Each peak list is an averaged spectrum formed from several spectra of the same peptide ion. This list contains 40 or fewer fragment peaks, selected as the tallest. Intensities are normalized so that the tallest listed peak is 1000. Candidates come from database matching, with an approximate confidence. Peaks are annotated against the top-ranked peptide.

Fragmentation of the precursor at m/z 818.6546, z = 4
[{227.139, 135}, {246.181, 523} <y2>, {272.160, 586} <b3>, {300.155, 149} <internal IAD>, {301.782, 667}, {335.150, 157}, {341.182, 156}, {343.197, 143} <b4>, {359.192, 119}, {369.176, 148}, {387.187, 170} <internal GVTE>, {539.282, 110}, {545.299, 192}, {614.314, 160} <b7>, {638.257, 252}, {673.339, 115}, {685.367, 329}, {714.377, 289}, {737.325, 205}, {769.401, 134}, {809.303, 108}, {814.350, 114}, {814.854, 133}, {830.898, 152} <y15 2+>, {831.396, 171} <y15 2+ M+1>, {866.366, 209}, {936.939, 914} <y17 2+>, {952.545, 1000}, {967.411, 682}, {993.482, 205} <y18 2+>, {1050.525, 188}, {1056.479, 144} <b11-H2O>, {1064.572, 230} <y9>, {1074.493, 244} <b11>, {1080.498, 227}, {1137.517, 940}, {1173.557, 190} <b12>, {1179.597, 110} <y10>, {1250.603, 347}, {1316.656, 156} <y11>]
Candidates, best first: {"SAIADGVTETEVLLPDGASEHDYSLRPSDVK": "probable, 90%"}
PTMs: none | Monoisotopic mass: 3270.5892 Da | Protein match: High-affinity zinc uptake system protein ZnuA (znuA, P39172) | Protein's organism: Escherichia coli | Residues whose order the peaks leave open: S1-I3, D5-V7, T8-E11, P15-D16, G17-E20, Y23-D29, V30-K31

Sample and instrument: The sample derives from Escherichia coli. Ion dissociation was performed by HCD.